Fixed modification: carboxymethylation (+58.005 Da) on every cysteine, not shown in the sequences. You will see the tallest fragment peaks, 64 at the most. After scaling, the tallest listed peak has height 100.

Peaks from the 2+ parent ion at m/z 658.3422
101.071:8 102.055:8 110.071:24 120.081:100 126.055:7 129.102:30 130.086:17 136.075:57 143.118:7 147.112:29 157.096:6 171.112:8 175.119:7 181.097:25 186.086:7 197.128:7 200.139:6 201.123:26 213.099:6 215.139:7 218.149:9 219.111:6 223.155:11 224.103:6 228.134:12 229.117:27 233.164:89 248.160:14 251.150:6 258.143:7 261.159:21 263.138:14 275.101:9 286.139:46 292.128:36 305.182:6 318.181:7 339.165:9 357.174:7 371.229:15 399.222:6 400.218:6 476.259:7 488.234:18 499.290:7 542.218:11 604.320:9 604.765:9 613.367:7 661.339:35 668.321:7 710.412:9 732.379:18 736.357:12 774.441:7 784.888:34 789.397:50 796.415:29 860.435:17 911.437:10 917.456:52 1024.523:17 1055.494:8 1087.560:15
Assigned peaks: 263.138 y_2, 476.259 y_4, 604.320 y_6, 661.339 y_7, 732.379 y_8, 789.397 y_9, 860.435 y_10, 917.456 y_11, 1087.560 y_13, 229.117 b_2, 286.139 b_3, 399.222 b_4, 201.123 a_2, 258.143 a_3, 371.229 a_4, 186.086 internal-GAG, 228.134 internal-GLG, 357.174 internal-EGLG, 102.055 immonium E, 120.081 immonium F
Possible peptides:
- VEGLGAGAGGAGRPF [0.99]
Mods: none | Elemental formula: C57H90N18O18 | Monoisotopic mass: 1314.6680 Da | Precursor error: +1.4 ppm | Matched intensity: 42% | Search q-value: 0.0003 | Precursor neutral mass: 1314.670 Da | Order not shown by the fragments: V1-E2, G10-A11, G12-R13, P14-F15

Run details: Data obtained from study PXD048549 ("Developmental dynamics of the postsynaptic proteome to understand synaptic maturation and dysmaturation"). Organisms in this study: Callithrix jacchus and Mus musculus. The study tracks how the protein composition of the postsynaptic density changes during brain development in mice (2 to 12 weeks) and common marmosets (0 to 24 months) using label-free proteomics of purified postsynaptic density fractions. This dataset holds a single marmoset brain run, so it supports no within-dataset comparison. Recorded for this sample: health: normal; time: adult; extract: postsynaptic density fraction. Digestion was done with trypsin. Instrument used: Q Exactive HF-X. Fragmentation used: HCD.